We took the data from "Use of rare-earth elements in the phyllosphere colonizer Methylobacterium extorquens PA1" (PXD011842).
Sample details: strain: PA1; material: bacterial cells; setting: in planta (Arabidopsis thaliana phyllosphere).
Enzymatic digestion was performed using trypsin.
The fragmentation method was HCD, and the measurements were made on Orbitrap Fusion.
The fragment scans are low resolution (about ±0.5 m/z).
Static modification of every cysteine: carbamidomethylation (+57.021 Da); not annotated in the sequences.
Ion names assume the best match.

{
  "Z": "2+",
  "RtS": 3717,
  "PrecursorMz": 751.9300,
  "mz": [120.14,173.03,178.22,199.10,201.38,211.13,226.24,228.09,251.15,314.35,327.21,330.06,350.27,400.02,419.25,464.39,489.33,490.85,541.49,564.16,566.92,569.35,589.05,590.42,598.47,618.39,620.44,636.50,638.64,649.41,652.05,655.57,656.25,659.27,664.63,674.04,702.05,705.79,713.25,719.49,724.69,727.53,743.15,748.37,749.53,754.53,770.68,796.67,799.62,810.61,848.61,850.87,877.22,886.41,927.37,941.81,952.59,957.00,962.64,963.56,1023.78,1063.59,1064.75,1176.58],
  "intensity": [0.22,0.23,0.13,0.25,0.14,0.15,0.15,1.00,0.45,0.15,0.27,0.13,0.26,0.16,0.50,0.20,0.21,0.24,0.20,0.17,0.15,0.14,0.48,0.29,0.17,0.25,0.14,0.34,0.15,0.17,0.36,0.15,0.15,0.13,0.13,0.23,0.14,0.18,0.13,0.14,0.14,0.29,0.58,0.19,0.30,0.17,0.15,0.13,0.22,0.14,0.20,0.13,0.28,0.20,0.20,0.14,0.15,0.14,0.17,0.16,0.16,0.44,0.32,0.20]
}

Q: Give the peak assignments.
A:
mz,ion
120.14,F immonium
211.13,b2-17
228.09,b2
327.21,b3
419.25,y3
541.49,b5
589.05,y10^2+
618.39,y5
638.64,y11^2+
743.15,p-18^2+
749.53,y6
754.53,b7
848.61,y7
962.64,y8
1063.59,y9
1064.75,y9 iso1
1176.58,y10

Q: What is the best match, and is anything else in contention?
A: LNVLTNVMAKPFR [99%]

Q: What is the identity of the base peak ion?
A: The peak at m/z 228.09 is b2: the first 2 residues (LN), charge 1+.

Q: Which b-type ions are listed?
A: b2, b3, b5 and b7.

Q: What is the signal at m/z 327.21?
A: Ion: b3. m/z: 327.21. Corresponds to the first 3 residues (LNV), charge 1+.